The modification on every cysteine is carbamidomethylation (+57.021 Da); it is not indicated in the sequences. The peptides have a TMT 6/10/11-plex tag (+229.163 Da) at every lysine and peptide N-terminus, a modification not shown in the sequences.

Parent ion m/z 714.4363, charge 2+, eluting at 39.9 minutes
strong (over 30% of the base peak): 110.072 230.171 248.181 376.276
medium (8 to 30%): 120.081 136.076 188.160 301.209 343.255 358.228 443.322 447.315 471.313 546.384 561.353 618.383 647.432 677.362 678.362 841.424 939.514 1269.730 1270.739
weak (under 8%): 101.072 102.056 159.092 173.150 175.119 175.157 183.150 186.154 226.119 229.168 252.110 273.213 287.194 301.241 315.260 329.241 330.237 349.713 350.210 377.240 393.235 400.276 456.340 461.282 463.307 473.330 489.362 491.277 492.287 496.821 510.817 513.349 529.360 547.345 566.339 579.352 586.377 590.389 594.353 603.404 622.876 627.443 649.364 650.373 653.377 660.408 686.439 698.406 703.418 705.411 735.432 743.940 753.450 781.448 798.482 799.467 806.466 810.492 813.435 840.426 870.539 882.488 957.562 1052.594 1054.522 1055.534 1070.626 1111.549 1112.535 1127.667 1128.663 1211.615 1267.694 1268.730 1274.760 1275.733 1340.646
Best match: AGLFYTGIK (almost certain)
Intensity explained: 43% | Bond coverage: 8 of 8 | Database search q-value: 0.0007 | Protein: Baculoviral IAP repeat-containing protein 1 (NAIP, Q13075) | Residues: 302-310 | Precursor neutral mass: 1426.858 Da | Residues the ladder does not order: none
Matched peaks: F immonium at 120.081, Y immonium at 136.076, whole tag at 230.171, a_1 at 273.213, b_1 at 301.209, a_2 at 330.237, b_2 at 358.228, y_1 at 376.276, a_3 at 443.322, b_3 at 471.313, y_2 at 489.362, y_3-NH3 at 529.360, y_3 at 546.384, a_4 at 590.389, b_4 at 618.383, y_4 at 647.432, a_5 at 753.450, b_5 at 781.448, y_5 at 810.492, b_6 at 882.488, b_7 at 939.514, y_6 at 957.562, b_8 at 1052.594, y_8 at 1127.667, y_8 isotope at 1128.663

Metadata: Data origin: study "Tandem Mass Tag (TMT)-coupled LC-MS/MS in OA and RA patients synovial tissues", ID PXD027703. The sample analysed here came from Homo sapiens. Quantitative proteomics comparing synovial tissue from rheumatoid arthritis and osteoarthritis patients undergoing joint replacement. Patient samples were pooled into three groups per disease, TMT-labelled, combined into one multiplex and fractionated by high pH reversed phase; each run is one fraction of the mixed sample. Synovial tissue lysed in SDT buffer (SDS, Tris, DTT), trypsin digestion, TMT labelling, high pH reversed-phase fractionation into fractions, LC-MS/MS on Q Exactive. Sample details: run type: fraction series; material: synovial tissue; mixed groups: rheumatoid arthritis pools and osteoarthritis pools; extract: high pH reversed-phase peptide fraction. Digestion was done with trypsin. Instrument: Q Exactive (fragmentation by HCD).